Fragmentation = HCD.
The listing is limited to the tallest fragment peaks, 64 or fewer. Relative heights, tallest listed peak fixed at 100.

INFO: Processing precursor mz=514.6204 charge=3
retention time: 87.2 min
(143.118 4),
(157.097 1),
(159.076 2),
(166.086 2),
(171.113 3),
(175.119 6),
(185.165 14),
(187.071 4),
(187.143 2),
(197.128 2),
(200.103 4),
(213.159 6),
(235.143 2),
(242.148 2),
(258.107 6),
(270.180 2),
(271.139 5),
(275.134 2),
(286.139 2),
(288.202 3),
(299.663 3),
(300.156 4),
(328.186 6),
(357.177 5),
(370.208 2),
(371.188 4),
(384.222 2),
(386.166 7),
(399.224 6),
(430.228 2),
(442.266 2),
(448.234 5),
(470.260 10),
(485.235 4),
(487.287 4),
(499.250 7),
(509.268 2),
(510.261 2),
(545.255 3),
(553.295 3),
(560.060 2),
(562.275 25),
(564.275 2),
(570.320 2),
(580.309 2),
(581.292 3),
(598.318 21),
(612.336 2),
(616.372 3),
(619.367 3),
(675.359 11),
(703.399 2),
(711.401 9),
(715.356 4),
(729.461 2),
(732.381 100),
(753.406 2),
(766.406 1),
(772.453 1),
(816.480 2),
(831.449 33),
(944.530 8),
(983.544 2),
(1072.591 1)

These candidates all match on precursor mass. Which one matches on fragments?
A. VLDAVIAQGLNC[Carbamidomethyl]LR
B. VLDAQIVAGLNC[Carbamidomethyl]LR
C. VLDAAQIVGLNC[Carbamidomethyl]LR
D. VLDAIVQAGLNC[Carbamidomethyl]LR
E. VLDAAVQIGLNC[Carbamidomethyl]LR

(C)
Number of matched b and y ions: 9 for A, 9 for B, 15 for C, 9 for D and 11 for E.

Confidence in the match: 0.99
Peak labels:
ion	m/z
int GL-CO	143.118
int VG	157.097
int DA-CO	159.076
int GL	171.113
y1	175.119
a2	185.165
int DA	187.071
int AQ	200.103
b2	213.159
int QI	242.148
int DAA	258.107
int IVG	270.180
int AAQ	271.139
y2	288.202
int LDA	300.156
b3	328.186
int AAQI	384.222
int DAAQ	386.166
b4	399.224
a5	442.266
y3	448.234
b5	470.260
y4	562.275
a6	570.320
b6-H2O	580.309
b6-NH3	581.292
b6	598.318
y5	675.359
b7	711.401
y6-NH3	715.356
y6	732.381
y7	831.449
y8	944.530
y9	1072.591